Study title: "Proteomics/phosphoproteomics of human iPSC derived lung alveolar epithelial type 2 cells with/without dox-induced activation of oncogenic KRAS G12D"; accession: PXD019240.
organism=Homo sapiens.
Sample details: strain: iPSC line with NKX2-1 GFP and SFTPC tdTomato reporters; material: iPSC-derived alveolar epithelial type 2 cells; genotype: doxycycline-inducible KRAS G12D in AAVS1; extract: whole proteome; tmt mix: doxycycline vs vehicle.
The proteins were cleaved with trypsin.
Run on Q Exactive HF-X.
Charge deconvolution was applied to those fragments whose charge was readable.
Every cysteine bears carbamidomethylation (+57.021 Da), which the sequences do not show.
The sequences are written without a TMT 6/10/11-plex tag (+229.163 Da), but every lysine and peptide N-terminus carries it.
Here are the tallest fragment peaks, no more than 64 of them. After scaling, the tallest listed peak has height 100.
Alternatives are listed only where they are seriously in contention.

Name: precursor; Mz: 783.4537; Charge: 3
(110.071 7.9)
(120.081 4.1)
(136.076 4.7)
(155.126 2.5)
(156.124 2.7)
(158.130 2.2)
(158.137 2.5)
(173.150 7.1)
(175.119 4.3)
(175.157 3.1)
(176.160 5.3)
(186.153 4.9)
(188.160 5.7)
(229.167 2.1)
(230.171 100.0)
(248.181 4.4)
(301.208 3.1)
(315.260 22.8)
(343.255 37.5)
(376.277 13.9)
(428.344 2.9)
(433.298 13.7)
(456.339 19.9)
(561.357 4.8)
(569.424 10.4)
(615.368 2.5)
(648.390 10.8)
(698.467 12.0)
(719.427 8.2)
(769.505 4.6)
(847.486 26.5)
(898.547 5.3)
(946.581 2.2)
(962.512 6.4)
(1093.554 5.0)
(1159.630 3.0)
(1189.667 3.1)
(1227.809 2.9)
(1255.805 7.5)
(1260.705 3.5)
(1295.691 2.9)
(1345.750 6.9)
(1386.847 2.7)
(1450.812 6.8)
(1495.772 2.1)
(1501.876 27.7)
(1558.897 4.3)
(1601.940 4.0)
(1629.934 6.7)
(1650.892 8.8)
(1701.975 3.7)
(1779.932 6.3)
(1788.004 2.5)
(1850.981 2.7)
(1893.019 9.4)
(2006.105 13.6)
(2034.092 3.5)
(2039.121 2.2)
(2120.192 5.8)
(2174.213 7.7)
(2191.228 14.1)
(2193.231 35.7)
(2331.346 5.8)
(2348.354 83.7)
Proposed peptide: IILEAEKMDGAASQGK
Est. probability: 99%
Alternative assignments: nothing close
Modified residues: only the fixed ones; Calculated mass: 2347.3390 Da; Precursor mass error: +0.1 ppm; Intensity explained: 74%; Backbone bonds with an ion: 15 of 15; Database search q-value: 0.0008; Observed mass: 2347.339 Da; Order not fixed by the main ion series: none
Assignments: 230.171 -> whole tag | 315.260 -> a1 | 343.255 -> b1 | 376.277 -> y1 | 428.344 -> a2 | 433.298 -> y2 | 456.339 -> b2 | 561.357 -> y3 | 569.424 -> b3 | 648.390 -> y4 | 698.467 -> b4 | 719.427 -> y5 | 769.505 -> b5 | 847.486 -> y7 | 898.547 -> b6 | 962.512 -> y8 | 1093.554 -> y9 | 1227.809 -> a7 | 1255.805 -> b7 | 1386.847 -> b8 | 1450.812 -> y10 | 1501.876 -> b9 | 1558.897 -> b10 | 1601.940 -> a11 | 1629.934 -> b11 | 1650.892 -> y12 | 1779.932 -> y13 | 1788.004 -> b13 | 1893.019 -> y14 | 2006.105 -> y15 | 2348.354 -> prec